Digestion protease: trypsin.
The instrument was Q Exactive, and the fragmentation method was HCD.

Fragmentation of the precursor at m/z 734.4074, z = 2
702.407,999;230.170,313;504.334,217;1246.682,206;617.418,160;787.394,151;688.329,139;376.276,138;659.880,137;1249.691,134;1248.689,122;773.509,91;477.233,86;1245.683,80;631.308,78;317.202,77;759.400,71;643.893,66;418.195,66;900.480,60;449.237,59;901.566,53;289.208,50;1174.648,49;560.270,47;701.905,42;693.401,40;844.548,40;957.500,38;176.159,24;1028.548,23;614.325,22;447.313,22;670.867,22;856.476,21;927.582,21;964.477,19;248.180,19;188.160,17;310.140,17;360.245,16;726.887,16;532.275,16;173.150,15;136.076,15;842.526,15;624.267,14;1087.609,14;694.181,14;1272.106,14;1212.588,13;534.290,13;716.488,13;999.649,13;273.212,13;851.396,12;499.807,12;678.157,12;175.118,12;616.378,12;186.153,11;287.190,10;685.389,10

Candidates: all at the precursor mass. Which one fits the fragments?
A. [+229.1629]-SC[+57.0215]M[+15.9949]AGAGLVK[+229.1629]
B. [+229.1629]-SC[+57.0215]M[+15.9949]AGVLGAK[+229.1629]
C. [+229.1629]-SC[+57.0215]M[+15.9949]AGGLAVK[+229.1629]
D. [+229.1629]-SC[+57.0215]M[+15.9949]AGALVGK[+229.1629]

B

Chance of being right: 99%
Assignments:
* 376.28 = y1
* 447.31 = y2
* 504.33 = y3
* 617.42 = y4
* 716.49 = y5
* 773.51 = y6
* 844.55 = y7
* 317.20 = b1
* 477.23 = b2
* 624.27 = b3
* 851.40 = b6
* 964.48 = b7
* 927.58 = y8-64
* 1087.61 = y9-64
* 560.27 = b3-64
* 631.31 = b4-64
* 688.33 = b5-64
* 787.39 = b6-64
* 900.48 = b7-64
* 957.50 = b8-64
* 289.21 = a1
* 449.24 = a2
* 702.41 = precursor-64^2
* 230.17 = whole tag